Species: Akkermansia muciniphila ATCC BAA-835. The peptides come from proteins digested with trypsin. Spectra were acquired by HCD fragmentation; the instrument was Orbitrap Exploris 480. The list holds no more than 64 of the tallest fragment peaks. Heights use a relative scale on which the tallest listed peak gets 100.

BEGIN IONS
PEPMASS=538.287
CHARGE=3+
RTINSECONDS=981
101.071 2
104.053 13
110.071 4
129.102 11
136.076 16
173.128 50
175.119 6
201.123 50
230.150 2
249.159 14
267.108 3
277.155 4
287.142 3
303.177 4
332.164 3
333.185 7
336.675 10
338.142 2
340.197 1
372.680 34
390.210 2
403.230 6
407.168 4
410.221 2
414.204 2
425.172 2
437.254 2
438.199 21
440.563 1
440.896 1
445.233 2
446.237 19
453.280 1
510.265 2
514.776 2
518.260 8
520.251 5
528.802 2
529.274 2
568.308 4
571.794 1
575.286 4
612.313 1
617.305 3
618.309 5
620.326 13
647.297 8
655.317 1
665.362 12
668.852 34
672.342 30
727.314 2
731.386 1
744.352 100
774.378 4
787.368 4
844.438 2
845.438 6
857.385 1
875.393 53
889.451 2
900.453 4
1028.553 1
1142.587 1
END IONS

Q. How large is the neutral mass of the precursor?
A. 1611.839 Da, the result of (m/z minus 1.00728) times 3.

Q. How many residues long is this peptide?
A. Length: 14 residues.

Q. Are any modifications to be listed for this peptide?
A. None.

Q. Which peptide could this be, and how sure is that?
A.
#1 LYPPNKLDPGQNTR	99%

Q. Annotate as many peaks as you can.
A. 668.852: y12++, 672.342: y6+, 446.237: y12+++, 136.076: immonium Y, 249.159: a2+, 620.326: y11++, 665.362: int. PPNKLD, 336.675: y6++, 175.119: y1+, 568.308: int. PNKLD, 787.368: y7+, 575.286: y5+, 900.453: y8+, 277.155: b2+, 390.210: y3+, 101.071: immonium Q, 514.776: y9++, 571.794: y10++, 1028.553: y9+, 655.317: y6-NH3+, 453.280: int. PNKL, 1142.587: y10+, 340.197: int. PNK
Apparently also in the isolation window: TVMPEDVER (2+, m/z 538.26): 201.123: b2+, 332.164: b3+, 403.230: y3+, 518.260: y4+, 647.297: y5+, 744.352: y6+, 875.393: y7+